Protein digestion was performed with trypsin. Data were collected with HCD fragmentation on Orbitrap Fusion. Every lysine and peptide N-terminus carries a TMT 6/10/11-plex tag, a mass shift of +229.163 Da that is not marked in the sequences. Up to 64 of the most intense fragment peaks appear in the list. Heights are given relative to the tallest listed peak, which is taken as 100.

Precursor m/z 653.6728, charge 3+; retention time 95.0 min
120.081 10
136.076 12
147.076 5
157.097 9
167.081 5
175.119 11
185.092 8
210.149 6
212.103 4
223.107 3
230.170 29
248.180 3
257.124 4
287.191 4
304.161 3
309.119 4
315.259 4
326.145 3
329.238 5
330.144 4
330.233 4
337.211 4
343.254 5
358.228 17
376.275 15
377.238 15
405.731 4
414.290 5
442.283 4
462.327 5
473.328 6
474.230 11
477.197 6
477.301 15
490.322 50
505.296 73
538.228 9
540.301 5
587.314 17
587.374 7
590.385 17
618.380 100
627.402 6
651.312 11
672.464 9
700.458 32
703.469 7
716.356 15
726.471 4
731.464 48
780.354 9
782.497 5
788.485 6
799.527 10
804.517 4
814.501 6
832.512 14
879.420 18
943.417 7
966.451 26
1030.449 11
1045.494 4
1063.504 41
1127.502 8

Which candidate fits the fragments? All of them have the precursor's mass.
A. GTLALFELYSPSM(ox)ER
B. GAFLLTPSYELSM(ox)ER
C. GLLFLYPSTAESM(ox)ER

B. Totals of matched b and y ions: 6 for A, 14 for B and 4 for C.

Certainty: 0.99
Annotated peaks:
mz,ion
618.380,b_4
505.296,b_3
731.464,b_5
1063.504,y_9-CH4SO
230.170,whole tag
966.451,y_8-CH4SO
879.420,y_7-CH4SO
587.314,y_5-CH4SO
590.385,a_4
358.228,b_2
477.301,a_3
716.356,y_6-CH4SO
832.512,b_6
136.076,imm Y
1030.449,y_8
651.312,y_5
175.119,y_1
474.230,y_4-CH4SO
120.081,imm F
157.097,PS-CO internal
780.354,y_6
538.228,y_4
1127.502,y_9
185.092,PS internal
703.469,a_5
943.417,y_7
814.501,b_6-H2O
477.197,PSYE internal
167.081,PS-H2O internal
804.517,a_6
330.233,a_2
287.191,b_1
304.161,y_2